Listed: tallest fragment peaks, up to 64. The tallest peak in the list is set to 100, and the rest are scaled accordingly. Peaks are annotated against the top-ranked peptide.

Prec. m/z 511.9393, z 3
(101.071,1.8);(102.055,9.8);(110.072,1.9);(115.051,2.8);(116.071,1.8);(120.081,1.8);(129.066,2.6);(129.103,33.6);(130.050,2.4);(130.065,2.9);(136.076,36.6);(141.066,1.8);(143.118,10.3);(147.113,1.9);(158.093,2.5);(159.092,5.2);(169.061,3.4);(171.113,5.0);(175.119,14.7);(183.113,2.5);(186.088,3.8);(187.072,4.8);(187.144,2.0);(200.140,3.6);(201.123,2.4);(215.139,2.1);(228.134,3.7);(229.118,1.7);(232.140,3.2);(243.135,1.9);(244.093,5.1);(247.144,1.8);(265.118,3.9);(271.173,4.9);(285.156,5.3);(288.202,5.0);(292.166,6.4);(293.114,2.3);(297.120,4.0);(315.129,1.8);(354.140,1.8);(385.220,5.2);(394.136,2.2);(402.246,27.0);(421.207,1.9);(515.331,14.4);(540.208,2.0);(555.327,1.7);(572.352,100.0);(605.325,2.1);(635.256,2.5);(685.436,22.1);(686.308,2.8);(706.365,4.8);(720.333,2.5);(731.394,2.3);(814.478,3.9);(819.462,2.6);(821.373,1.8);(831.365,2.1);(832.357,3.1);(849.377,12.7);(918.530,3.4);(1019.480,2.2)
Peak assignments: y1 175.119, y2 288.202, y3 402.246, y4 515.331, y5 572.352, y6 685.436, y7 814.478, b2 292.166, b3 421.207, b7 720.333, b8 849.377, b10 1019.480, y1-NH3 158.093, y2-NH3 271.173, y3-NH3 385.220, y5-NH3 555.327, b8-H2O 831.365, internal-GG 115.051, internal-LG-CO 143.118, internal-EG-H2O 169.061, internal-LG 171.113, internal-GQ 186.088, internal-EG 187.072, internal-IN-CO 200.140, internal-EL-CO 215.139, internal-IN 228.134, internal-EL 243.135, internal-GGE 244.093, internal-GIN 285.156, internal-EGQ-H2O 297.120, internal-EGQ 315.129, immonium Q 101.071, immonium E 102.055, immonium Y 136.076
Candidate sequences: {"YKEGQGGELGINIR": "95%"}
PTMs: none; Theoretical neutral mass: 1532.7947 Da; Intensity explained: 76%; Protein match: Putative dipeptidase YtjP (ytjP, O34944); Protein positions: 336-349; Protein's organism: Bacillus subtilis; Neutral mass: 1532.796 Da

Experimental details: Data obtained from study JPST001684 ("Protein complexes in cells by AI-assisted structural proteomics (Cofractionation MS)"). Sample species: Bacillus subtilis subsp. subtilis str. 168. Sample details: strain: 168. Digestion was done with trypsin. Tandem mass spectra were obtained on Q Exactive.